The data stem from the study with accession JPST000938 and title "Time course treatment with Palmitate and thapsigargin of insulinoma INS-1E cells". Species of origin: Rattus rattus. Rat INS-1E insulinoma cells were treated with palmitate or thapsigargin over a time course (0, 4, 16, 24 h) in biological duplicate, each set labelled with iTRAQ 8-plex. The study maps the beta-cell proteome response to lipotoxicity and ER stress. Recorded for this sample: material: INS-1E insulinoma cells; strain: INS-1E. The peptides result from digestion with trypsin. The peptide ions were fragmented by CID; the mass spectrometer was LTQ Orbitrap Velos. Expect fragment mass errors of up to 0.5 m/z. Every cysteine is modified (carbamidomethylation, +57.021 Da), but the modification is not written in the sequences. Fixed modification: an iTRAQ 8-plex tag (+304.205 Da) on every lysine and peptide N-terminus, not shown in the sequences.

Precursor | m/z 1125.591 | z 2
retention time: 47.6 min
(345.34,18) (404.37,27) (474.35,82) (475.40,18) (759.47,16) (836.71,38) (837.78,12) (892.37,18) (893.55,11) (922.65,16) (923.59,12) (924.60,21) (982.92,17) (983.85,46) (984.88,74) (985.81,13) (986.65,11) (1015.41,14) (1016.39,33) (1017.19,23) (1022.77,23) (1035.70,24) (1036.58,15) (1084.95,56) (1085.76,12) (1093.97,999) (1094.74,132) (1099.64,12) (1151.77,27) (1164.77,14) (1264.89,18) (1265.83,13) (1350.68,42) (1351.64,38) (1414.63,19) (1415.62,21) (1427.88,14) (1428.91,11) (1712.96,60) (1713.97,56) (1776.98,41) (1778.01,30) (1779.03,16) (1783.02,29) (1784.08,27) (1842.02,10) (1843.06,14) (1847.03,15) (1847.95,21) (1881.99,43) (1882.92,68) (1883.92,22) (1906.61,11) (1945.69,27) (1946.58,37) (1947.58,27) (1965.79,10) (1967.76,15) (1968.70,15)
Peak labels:
ion	m/z
y3 +GIR	345.34
y4 +E	474.35
b1 +V	404.37
b2 +K	836.71
b4 +GE	1022.77
b5 +E	1151.77
b6 +I	1264.89
b7 +Y	1427.88
b10 +SM[Oxidation]D	1776.98
y4+i	475.40
b2+i	837.78
b6+i	1265.83
b7+i	1428.91
b10+i	1778.01
Proposed sequence: VKGEEIYSM[Oxidation]DEGIR (fairly high, 90%)
Monoisotopic mass: 2249.1823 Da; Share of listed intensity explained: 14%; Bond coverage: 8 of 13; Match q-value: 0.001; From protein: Importin 9 (Ipo9, D4A857); Residues: 883-896; Neutral mass: 2249.167 Da